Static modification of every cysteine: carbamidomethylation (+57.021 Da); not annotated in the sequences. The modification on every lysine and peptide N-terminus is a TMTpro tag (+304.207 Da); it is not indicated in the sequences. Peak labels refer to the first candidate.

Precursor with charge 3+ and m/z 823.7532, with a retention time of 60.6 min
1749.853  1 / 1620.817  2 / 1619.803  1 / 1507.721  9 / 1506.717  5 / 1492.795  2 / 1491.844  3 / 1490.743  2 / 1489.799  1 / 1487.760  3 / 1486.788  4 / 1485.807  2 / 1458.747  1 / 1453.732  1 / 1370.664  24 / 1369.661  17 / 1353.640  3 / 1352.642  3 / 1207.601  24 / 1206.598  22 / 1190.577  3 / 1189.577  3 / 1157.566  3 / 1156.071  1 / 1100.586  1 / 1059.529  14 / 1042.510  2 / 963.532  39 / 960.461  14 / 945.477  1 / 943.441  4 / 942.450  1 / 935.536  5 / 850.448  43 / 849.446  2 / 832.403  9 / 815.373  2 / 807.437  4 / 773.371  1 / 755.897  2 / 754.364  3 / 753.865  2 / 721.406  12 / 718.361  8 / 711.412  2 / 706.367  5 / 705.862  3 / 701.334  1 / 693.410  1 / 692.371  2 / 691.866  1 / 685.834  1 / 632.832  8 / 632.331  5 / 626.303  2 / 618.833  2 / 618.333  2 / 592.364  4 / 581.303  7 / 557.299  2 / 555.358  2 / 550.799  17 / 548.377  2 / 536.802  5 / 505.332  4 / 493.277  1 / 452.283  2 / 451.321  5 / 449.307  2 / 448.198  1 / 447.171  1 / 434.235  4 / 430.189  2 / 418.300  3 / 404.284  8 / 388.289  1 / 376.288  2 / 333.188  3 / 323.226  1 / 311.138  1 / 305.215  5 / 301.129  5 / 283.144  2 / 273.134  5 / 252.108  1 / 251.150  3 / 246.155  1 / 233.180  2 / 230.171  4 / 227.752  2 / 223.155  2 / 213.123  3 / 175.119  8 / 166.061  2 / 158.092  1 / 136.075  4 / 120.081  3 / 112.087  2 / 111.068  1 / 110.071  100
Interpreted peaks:
mz,ion
175.119,y_1 +R
246.155,y_2 +A
333.188,y_3 +S
434.235,y_4 +T
581.303,y_5 +F
718.361,y_6 +H
832.403,y_7 +N
960.461,y_8 +Q
1059.529,y_9 +V
1206.598,y_10 +F
1369.661,y_11 +Y
1506.717,y_12 +H
753.865,y_12++
1619.803,y_13 +L
404.284,b_1 +V
505.332,b_2 +T
592.364,b_3 +S
721.406,b_4 +E
850.448,b_5 +E
963.532,b_6 +L
1100.586,b_7 +H
550.799,b_7++
632.331,b_8++ +Y
705.862,b_9++ +F
158.092,y_1-NH3
701.334,y_6-NH3
815.373,y_7-NH3
942.450,y_8-H2O
943.441,y_8-NH3
1042.510,y_9-NH3
1189.577,y_10-NH3
1352.642,y_11-NH3
1620.817,b_11-NH3
376.288,a_1
693.410,a_4
935.536,a_6
223.155,internal-LH-CO
251.150,internal-LH
252.108,internal-NH
273.134,internal-HY-CO
283.144,internal-YF-CO
301.129,internal-HY
311.138,internal-YF
447.171,internal-TSEE
448.198,internal-HYF
110.071,immonium H
112.087,immonium R-NH3
120.081,immonium F
136.075,immonium Y
305.215,cleaved tag
632.832,b_8++ isotope
754.364,y_12++ isotope
1190.577,y_10-NH3 isotope
1207.601,y_10 isotope
1353.640,y_11-NH3 isotope
1370.664,y_11 isotope
Top hit: VTSEELHYFVQNHFTSAR, probability 99%
PTMs: only the fixed ones
Molecular formula: C105[13C]7H166N28[15N]2O33
Calculated monoisotopic mass: 2468.2409 Da
Matched intensity: 83%
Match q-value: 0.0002
Species: Homo sapiens
Precursor neutral mass: 2468.238 Da

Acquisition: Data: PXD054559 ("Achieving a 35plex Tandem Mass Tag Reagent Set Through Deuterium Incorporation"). The origin of the sample is Homo sapiens. Experimental condition: material: cells. Enzyme used for proteolysis: trypsin. The technique used to fragment the peptides was HCD.